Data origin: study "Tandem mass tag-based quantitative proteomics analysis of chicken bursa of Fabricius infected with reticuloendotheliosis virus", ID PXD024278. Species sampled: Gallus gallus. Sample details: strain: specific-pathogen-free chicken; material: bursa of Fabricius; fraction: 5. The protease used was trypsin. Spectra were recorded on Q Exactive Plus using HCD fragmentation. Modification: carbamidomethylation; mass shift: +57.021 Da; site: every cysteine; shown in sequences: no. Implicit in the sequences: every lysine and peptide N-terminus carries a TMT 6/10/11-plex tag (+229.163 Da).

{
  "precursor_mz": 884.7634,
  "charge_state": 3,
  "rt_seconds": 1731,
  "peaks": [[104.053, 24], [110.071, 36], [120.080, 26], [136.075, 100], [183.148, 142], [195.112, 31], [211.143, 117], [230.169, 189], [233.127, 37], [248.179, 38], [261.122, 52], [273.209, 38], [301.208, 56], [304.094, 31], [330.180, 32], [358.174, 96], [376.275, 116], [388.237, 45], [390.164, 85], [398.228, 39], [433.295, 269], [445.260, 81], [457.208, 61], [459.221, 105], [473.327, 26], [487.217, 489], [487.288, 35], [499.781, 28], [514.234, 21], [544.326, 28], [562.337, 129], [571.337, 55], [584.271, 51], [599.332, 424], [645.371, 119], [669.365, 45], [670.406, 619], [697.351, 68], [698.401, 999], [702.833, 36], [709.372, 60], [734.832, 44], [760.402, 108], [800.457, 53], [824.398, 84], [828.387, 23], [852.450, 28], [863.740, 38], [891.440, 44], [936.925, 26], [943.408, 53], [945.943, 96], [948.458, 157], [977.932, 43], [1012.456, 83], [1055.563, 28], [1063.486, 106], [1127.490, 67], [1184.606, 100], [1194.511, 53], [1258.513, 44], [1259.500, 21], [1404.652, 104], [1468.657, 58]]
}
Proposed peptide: ASGPGVPPYEPLMDGMDM[Oxidation]EGK, 0.99
Molecular formula: C109[13C]8H184N24[15N]2O37S3 | Calculated monoisotopic mass: 2651.2687 Da | Precursor error: -0.1 ppm | Cleavages seen: 15 of 20 | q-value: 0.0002 | Source protein: Interferon-inducible transmembrane protein 3 (A0A1S7BHL7) | Organism: Gallus gallus | Measured neutral mass: 2651.268 Da
Peaks accounted for: y1 376.275 | y2 433.295 | y3 562.337 | y4 709.372 | y5 824.398 | y7 1012.456 | y8 1127.490 | y9 1258.513 | y11 1468.657 | y11^2+ 734.832 | y15^2+ 977.932 | b1 301.208 | b2 388.237 | b3 445.260 | b5 599.332 | b6 698.401 | b9 1055.563 | b10 1184.606 | y3-H2O 544.326 | y4-CH4SO 645.371 | y5-CH4SO 760.402 | y6-CH4SO 891.440 | y7-CH4SO 948.458 | y8-CH4SO 1063.486 | y11-CH4SO^2+ 702.833 | y15-CH4SO^2+ 945.943 | a1 273.209 | a5 571.337 | a6 670.406 | int(PL-CO) 183.148 | int(PP) 195.112 | int(PL) 211.143 | int(PY-CO) 233.127 | int(PY) 261.122 | int(MDG) 304.094 | int(PPY) 358.174 | int(PYE) 390.164 | int(PLMD) 457.208 | int(PPYE) 487.217 | int(PLMDG) 514.234 | int(PPYEP) 584.271 | int(PPYEPL) 697.351 | imm(M) 104.053 | imm(Y) 136.075 | tag ion 230.169